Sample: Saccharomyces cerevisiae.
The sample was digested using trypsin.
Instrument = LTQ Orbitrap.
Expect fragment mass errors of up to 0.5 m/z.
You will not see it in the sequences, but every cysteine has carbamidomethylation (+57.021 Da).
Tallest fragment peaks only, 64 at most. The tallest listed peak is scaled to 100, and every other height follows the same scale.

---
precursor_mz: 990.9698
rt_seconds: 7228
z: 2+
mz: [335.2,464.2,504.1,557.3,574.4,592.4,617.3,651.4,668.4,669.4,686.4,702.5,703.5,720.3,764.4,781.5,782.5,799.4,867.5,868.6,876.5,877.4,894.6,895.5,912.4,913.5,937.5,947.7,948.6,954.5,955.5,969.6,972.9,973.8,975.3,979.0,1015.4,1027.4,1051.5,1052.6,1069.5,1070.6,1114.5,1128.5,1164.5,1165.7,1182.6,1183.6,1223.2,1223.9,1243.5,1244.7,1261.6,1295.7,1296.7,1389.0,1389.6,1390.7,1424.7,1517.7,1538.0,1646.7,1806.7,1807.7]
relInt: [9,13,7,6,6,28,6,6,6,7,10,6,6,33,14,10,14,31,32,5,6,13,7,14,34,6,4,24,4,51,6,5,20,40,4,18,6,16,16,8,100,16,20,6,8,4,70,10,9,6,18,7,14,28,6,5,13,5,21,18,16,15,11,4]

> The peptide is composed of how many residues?
16 amino acid residues.

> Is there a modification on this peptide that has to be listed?
No, none.

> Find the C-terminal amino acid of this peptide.
R = arginine.

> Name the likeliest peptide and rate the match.
SNEILEIIDSFQQECR
Confidence: secure
Also possible: none in contention

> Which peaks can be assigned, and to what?
335.2 y2, 464.2 y3, 557.3 b5, 574.4 y4-H2O, 592.4 y4, 668.4 b6-H2O, 669.4 b6-NH3, 686.4 b6, 702.5 y5-H2O, 720.3 y5, 781.5 b7-H2O, 782.5 b7-NH3, 799.4 b7, 867.5 y6, 868.6 y6 M+1, 894.6 b8-H2O, 895.5 b8-NH3, 912.4 b8, 913.5 b8 M+1, 937.5 y7-NH3, 947.7 y15++, 954.5 y7, 955.5 y7 M+1, 1027.4 b9, 1051.5 y8-H2O, 1069.5 y8, 1070.6 y8 M+1, 1114.5 b10, 1164.5 y9-H2O, 1165.7 y9-H2O M+1, 1182.6 y9, 1183.6 y9 M+1, 1243.5 b11-H2O, 1261.6 b11, 1295.7 y10, 1296.7 y10 M+1, 1389.6 b12, 1390.7 b12 M+1, 1424.7 y11, 1517.7 b13, 1538.0 y12, 1646.7 b14, 1806.7 b15, 1807.7 b15 M+1

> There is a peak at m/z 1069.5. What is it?
The ion y8 accounts for m/z 1069.5: the last 8 residues (DSFQQECR), charge 1+.

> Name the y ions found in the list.
y2, y3, y4, y5, y6, y7, y8, y9, y10, y11, y12 and y15.

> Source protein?
tRNA-dihydrouridine(47) synthase [NAD(P)(+)] (DUS3, Q06053), residues 210 to 225.